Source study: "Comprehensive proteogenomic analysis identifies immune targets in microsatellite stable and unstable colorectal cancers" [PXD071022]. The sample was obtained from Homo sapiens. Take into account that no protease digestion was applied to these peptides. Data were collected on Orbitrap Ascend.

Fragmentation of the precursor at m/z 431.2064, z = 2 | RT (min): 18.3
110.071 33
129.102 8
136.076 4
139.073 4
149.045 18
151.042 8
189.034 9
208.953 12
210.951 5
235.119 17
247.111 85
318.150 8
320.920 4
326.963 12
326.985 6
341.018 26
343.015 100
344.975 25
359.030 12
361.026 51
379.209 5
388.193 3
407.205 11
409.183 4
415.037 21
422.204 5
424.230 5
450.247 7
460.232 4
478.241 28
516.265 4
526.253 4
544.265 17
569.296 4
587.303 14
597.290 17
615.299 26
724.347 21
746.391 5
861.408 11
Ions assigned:
ion	m/z
y2	247.111
y3	318.150
y5	526.253
y7	724.347
b2	235.119
b4	407.205
b5	544.265
b6	615.299
b6-H2O	597.290
a4	379.209
a6	587.303
p-H2O^2	422.204
p	861.408
internal-PTAHA	478.241
H immonium	110.071
Ranking: {"HPTAHAPM": "99%"}
Molecular formula: C37H56N12O10S
Mass error: +2.2 ppm
Backbone bonds with an ion: 6 of 7
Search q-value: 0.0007
Protein match: Ataxin-2 (ATXN2, Q99700)
Location: 1259-1266
Species: Homo sapiens
Precursor neutral mass: 860.398 Da
Order taken from the database: P7-M8